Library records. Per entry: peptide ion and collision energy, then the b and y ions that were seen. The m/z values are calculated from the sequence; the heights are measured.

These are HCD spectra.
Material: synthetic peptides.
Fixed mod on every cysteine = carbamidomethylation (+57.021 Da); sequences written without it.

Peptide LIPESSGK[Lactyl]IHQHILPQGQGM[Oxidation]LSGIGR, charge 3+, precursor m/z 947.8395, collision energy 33
175.119: 254 y(1)
227.175: 130 b(2)
232.140: 103 y(2)
402.246: 67 y(4)
489.278: 73 y(5)
602.362: 69 y(6)
608.809: 634 y(12) 2+
665.351: 109 y(13) 2+
700.370: 521 b(12) 2+
749.397: 79 y(7)
806.419: 86 y(8)
991.499: 274 y(10)
1108.092: 79 y(20) 2+
1151.608: 114 y(21) 2+
1195.124: 221 y(22) 2+
1216.610: 1000 y(12)
1259.645: 123 y(23) 2+
1308.172: 323 y(24) 2+
1329.694: 181 y(13)
1399.733: 389 b(12)
1442.778: 94 y(14)

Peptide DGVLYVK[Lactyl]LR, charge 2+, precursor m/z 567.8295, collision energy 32
173.056: 139 b(2)
175.119: 326 y(1)
272.124: 678 b(3)
288.203: 143 y(2)
294.197: 55 y(4) 2+
385.208: 180 b(4)
488.319: 258 y(3)
510.316: 2 y(8) 2+
587.388: 472 y(4)
647.340: 11 b(6)
750.451: 1000 y(5)
863.535: 699 y(6)
962.603: 24 y(7)
1019.625: 11 y(8)

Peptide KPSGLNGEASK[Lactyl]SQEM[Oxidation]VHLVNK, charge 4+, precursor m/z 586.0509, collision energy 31
131.081: 69 y(2) 2+
147.113: 623 y(1)
226.155: 146 b(2)
237.158: 38 y(4) 2+
242.150: 464 b(5) 2+
261.156: 1000 y(2)
299.171: 58 b(6) 2+
305.687: 86 y(5) 2+
313.187: 38 b(3)
360.224: 243 y(3)
381.200: 238 b(11) 3+
392.203: 91 b(8) 2+
410.210: 34 b(12) 3+
427.722: 8 b(9) 2+
467.578: 256 y(11) 3+
471.238: 46 b(10) 2+
473.308: 254 y(4)
483.293: 149 b(5)
493.260: 61 y(8) 2+
520.268: 97 y(13) 3+
557.290: 377 y(9) 2+
577.945: 69 b(16) 3+
582.289: 159 y(15) 3+
597.336: 472 b(6)
600.806: 952 y(10) 2+
610.367: 366 y(5)
620.304: 229 y(16) 3+
654.357: 626 b(7)
661.326: 71 b(18) 3+
678.841: 27 b(13) 2+
700.864: 461 y(11) 2+
709.436: 38 y(6)
738.367: 54 y(20) 3+
744.380: 482 y(12) 2+
779.898: 249 y(13) 2+
783.400: 464 b(8)
844.420: 39 y(14) 2+
854.437: 342 b(9)
856.471: 119 y(7)
872.930: 26 y(15) 2+
934.944: 60 b(17) 2+
941.469: 239 b(10)
985.514: 102 y(8)
986.494: 11 y(17) 2+
991.486: 172 b(18) 2+
1141.585: 7 b(11)
1200.604: 148 y(10)

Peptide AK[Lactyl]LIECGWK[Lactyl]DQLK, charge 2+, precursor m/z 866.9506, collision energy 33
147.113: 157 y(1)
260.197: 70 y(2)
272.160: 1000 b(2)
385.245: 483 b(3)
388.255: 65 y(3)
498.329: 26 b(4)
503.282: 179 y(4)
703.398: 169 y(5)
889.478: 57 y(6)
946.499: 150 y(7)
1030.503: 42 b(8)

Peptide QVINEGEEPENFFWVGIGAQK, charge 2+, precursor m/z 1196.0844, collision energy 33
147.113: 80 y(1)
228.134: 827 b(2)
275.171: 146 y(2)
341.218: 166 b(3)
346.208: 87 y(3)
403.230: 684 y(4)
455.261: 56 b(4)
516.314: 143 y(5)
573.336: 1000 y(6)
584.304: 58 b(5)
672.404: 346 y(7)
858.483: 343 y(8)
1005.552: 202 y(9)
1152.620: 107 y(10)
1266.663: 51 y(11)
1492.758: 267 y(13)

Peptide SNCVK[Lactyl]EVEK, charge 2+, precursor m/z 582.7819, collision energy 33
147.113: 416 y(1)
202.082: 349 b(2)
276.155: 137 y(2)
375.224: 175 y(3)
504.266: 256 y(4)
704.383: 1000 y(5)
803.451: 513 y(6)

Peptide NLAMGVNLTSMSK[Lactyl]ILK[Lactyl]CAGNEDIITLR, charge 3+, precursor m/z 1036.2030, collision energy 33
175.119: 358 y(1)
228.134: 428 b(2)
288.203: 112 y(2)
299.171: 359 b(3)
389.251: 504 y(3)
430.212: 35 b(4)
487.233: 50 b(5)
502.335: 321 y(4)
586.302: 183 b(6)
615.419: 367 y(5)
700.345: 51 b(7)
730.446: 192 y(6)
813.429: 143 b(8)
859.488: 166 y(7)
914.476: 70 b(9)
973.531: 189 y(8)
1001.508: 37 b(10)
1030.553: 1000 y(9)
1101.590: 724 y(10)
1132.549: 65 b(11)
1219.581: 73 b(12)
1419.697: 47 b(13)
1532.781: 30 b(14)

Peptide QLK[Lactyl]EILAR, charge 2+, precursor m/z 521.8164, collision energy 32
175.119: 812 y(1)
242.150: 210 b(2)
246.156: 528 y(2)
286.158: 60 b(4) 2+
359.240: 639 y(3)
401.245: 277 y(6) 2+
442.266: 136 b(3)
457.787: 26 y(7) 2+
472.324: 648 y(4)
601.367: 1000 y(5)
801.483: 941 y(6)
914.567: 69 y(7)